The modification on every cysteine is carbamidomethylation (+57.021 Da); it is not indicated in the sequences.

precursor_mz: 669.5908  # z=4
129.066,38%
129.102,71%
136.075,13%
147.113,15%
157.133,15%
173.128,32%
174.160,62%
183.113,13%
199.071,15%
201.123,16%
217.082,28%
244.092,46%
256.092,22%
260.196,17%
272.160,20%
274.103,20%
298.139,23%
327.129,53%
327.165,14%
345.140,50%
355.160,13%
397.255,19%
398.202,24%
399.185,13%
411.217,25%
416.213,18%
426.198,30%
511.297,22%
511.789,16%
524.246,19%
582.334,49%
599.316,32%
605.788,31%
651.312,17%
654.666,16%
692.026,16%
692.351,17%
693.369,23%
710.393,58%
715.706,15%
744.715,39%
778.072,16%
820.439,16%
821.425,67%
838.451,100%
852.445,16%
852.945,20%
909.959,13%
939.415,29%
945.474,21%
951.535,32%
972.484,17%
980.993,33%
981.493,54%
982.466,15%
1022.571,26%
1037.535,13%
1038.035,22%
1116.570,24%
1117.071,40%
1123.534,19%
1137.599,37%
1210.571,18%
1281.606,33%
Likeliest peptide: AGDTVSAIAADHNTTIDAIQQANHLK, probability 99%
Molecular formula: C112H183N35O41
Theoretical neutral mass: 2674.3311 Da
Precursor mass error: +1.1 ppm
Explained intensity: 73%
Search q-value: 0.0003
Order taken from the database: A1-G2, H12-I16
Marked peaks:
129.066 b2
129.102 y1-H2O
147.113 y1
173.128 internal TV-CO
183.113 internal TV-H2O
199.071 internal DT-H2O
201.123 internal TV
217.082 internal DT
244.092 b3
256.092 internal GDT-H2O
260.196 y2
272.160 internal SAI
274.103 internal GDT
327.129 b4-H2O
345.140 b4
397.255 y3
411.217 y7-NH3^2
426.198 b5-H2O
511.297 y4
511.789 y9^2
582.334 y5
692.026 y19^3
693.369 y6-NH3
710.393 y6
715.706 y20^3
744.715 y21^3
821.425 y7-NH3
838.451 y7
852.445 y15^2
852.945 y15^2+i
909.959 y16^2
945.474 y17^2
951.535 y8
972.484 y18-NH3^2
980.993 y18^2
981.493 y18^2+i
1022.571 y9
1037.535 y19^2
1038.035 y19^2+i
1116.570 y21^2
1117.071 y21^2+i
1137.599 y10

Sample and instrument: Digestion enzyme: trypsin. Measured on Q Exactive HF.